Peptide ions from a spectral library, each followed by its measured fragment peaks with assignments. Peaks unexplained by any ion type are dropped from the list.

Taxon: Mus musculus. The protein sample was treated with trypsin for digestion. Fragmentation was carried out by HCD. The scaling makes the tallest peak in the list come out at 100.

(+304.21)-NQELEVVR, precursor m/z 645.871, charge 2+
175.119 [100] y1
257.160 [22] y2-NH3
274.187 [12] y2
305.214 [13] cleaved tag
373.255 [50] y3
419.258 [14] b1
502.298 [7] y4
547.317 [18] b2
615.382 [44] y5
636.863 [14] parent-H2O^2+
637.357 [39] parent-NH3^2+
676.359 [66] b3
744.423 [9] y6
789.441 [28] b4
872.482 [17] y7
890.490 [10] a5
918.485 [98] b5
1017.553 [59] b6
1116.623 [37] b7
Estimated probability: 99%

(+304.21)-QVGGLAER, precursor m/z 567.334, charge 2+
157.108 [13] y1-H2O
175.119 [100] y1
287.135 [10] y2-NH3
358.172 [14] y3-NH3
433.275 [31] b1
532.342 [20] b2
558.331 [18] parent-H2O^2+
558.821 [15] parent-NH3^2+
589.367 [19] b3
602.325 [32] y6
646.384 [36] b4
701.392 [25] y7
759.469 [53] b5
830.506 [53] b6
959.548 [45] b7
Estimated probability: 99%

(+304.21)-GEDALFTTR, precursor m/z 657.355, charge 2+
120.081 [33] Imm-F
158.092 [10] y1-NH3
175.119 [46] y1
259.140 [10] y2-NH3
305.214 [14] cleaved tag
491.278 [11] b2
606.305 [47] b3
648.350 [17] parent-H2O^2+
649.349 [17] a4
677.342 [34] b4
690.390 [17] y6-H2O
708.403 [100] y6
790.426 [49] b5
823.430 [10] y7
937.495 [26] b6
Estimated probability: 99%